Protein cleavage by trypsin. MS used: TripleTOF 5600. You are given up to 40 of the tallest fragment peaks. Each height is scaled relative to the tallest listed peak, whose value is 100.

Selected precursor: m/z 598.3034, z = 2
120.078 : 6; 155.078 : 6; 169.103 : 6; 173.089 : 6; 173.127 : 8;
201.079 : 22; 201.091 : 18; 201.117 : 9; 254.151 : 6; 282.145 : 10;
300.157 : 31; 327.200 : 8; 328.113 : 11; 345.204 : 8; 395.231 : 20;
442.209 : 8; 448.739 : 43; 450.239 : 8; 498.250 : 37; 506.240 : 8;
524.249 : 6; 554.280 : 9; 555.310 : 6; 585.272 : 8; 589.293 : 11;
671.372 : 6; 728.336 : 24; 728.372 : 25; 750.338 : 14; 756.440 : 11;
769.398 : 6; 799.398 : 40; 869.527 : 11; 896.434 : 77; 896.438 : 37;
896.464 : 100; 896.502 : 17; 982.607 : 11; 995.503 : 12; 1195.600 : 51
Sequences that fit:
* EAVPAGFETFK: 99%
Modifications: none; Theoretical neutral mass: 1194.5921 Da; Explained intensity: 50%; Cleavages seen: 5 of 10; From protein: Cytosol non-specific dipeptidase (pepD, P15288); Location: 195-205; Precursor neutral mass: 1194.592 Da; Order taken from the database: E1-A2, G6-E8, T9-K11
Ions assigned:
- y3+, 395.231
- y6+, 728.372
- y7+, 799.398
- y8+, 896.464
- y8++, 448.739
- y9+, 995.503
- b2+, 201.091
- b3+, 300.157
- b3-H2O+, 282.145
- b5-H2O+, 450.239
- a2+, 173.089
- prec-H2O++, 589.293
- prec+, 1195.600
- F immonium, 120.078